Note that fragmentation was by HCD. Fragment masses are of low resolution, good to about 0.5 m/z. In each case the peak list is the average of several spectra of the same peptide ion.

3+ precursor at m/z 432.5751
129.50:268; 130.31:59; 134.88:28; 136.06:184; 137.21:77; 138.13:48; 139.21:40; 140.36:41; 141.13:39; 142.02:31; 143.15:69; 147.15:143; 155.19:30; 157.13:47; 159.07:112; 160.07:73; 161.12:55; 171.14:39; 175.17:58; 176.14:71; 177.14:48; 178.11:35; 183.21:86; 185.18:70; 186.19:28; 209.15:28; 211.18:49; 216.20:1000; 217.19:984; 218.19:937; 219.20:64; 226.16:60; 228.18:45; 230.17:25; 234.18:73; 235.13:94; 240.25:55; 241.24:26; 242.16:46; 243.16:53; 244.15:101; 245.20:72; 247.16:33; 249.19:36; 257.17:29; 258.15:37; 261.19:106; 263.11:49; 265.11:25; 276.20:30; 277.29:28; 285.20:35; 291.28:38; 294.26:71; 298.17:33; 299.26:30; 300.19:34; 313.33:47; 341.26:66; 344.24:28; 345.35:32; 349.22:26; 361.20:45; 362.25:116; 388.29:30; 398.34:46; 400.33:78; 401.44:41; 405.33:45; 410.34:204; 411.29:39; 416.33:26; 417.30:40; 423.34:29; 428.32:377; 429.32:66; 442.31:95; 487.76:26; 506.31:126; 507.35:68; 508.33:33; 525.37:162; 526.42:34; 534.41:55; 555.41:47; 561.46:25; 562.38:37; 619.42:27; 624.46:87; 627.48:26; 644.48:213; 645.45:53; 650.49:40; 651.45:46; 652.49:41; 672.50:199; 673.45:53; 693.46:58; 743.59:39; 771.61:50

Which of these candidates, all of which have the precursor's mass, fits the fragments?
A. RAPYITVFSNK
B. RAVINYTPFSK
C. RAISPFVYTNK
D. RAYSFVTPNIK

C, i.e. RAISPFVYTNK.

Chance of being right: 99%
Fragment ions:
147.15	y1
261.19	y2
362.25	y3
624.46	y5
228.18	b2
341.26	b3
428.32	b4
672.50	b6
244.15	y2-NH3
410.34	b4-H2O
525.37	b5 or y4
136.06	immonium Y
429.32	b4 iso1
673.45	b6 iso1